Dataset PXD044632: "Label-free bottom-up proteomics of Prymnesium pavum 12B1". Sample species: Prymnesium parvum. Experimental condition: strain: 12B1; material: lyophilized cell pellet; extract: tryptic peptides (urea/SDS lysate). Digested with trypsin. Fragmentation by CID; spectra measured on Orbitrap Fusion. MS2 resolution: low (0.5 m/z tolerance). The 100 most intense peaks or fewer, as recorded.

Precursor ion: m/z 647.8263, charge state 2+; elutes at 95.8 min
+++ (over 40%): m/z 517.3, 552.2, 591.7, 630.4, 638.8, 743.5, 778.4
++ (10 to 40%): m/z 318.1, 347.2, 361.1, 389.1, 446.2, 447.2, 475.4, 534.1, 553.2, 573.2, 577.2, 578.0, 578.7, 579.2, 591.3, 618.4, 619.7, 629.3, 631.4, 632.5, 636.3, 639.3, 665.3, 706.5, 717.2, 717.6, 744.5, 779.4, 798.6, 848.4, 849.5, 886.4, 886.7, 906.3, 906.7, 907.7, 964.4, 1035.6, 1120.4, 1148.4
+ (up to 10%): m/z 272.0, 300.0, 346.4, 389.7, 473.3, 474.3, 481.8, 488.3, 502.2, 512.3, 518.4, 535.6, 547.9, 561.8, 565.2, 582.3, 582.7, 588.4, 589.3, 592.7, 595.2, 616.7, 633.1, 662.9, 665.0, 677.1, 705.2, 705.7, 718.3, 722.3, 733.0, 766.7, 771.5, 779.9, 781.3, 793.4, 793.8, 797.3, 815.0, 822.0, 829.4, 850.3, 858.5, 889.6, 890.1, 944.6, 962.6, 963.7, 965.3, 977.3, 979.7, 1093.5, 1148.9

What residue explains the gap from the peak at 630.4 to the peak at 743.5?
The distance between the peaks is 113.1, which fits the residue mass of leucine or isoleucine (L/I), 113.1.

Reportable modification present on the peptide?
Nope.

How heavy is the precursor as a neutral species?
The neutral mass is 1293.638 Da, from (m/z − 1.00728) × 2.

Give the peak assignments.
b3 318.1
a4 361.1
b4 389.1
y4 446.2
y5 517.3
y5 isotope 518.4
b5-H2O 534.1
b5 552.2
b5 isotope 553.2
y6 630.4
y6 isotope 631.4
parent-H2O++ 638.8
b6 665.3
y7 743.5
y7 isotope 744.5
b7 778.4
b7 isotope 779.4
b8 849.5
b8 isotope 850.3
y8-NH3 889.6
y8 906.7
y8 isotope 907.7
b9 964.4
b9 isotope 965.3
b10 1035.6

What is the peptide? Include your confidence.
DSDAYILADALK
Confidence: very strong, 99%

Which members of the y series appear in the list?
y4, y5, y6, y7 and y8.

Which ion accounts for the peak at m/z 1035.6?
The ion at m/z 1035.6 is b10, corresponding to the first 10 residues (DSDAYILADA), charge 1+.

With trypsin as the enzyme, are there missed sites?
Zero.